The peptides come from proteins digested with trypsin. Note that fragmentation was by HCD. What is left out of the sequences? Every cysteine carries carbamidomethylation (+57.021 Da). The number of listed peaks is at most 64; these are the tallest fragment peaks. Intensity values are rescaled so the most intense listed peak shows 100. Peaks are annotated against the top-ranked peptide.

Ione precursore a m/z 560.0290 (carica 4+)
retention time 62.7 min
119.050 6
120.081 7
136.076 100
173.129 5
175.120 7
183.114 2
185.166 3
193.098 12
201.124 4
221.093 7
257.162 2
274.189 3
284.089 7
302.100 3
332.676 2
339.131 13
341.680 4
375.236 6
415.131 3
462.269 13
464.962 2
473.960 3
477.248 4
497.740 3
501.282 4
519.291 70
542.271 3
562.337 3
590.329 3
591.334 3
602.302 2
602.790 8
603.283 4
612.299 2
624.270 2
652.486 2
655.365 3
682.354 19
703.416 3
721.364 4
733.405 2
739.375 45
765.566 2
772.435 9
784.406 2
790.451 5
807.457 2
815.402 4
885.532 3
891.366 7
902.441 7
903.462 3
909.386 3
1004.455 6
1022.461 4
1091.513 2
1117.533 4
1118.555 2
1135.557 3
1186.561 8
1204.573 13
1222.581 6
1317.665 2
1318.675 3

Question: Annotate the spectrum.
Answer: {"y1 +R": 175.12, "y2 +V": 274.19, "y3 +T": 375.24, "y4 +S": 462.27, "y5 +G": 519.29, "y6 +Y": 682.35, "y6++": 341.68, "y7 +G": 739.38, "y8 +Y": 902.44, "b3 +EGD": 302.10, "b8": 909.39, "b9 +L": 1022.46, "b10 +L": 1135.56, "b11 +S": 1222.58, "y2-NH3": 257.16, "y5-H2O": 501.28, "y6-H2O++": 332.68, "y7-H2O": 721.36, "b3-H2O": 284.09, "b4-H2O": 415.13, "b8-H2O": 891.37, "b9-H2O": 1004.46, "b10-H2O": 1117.53, "b11-H2O": 1204.57, "b11-H2O++": 602.79, "b12-H2O": 1317.67, "LS-CO internal": 173.13, "LS-H2O internal": 183.11, "YG-CO internal": 193.10, "LS internal": 201.12, "YG internal": 221.09, "PIHE internal": 477.25, "PIHEL internal": 590.33, "PIHELL internal": 703.42, "Imm-Y": 136.08, "b12-H2O 13C": 1318.68}

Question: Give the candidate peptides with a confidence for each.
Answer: EGDMPIHELLSLYGYGSTVR (99%)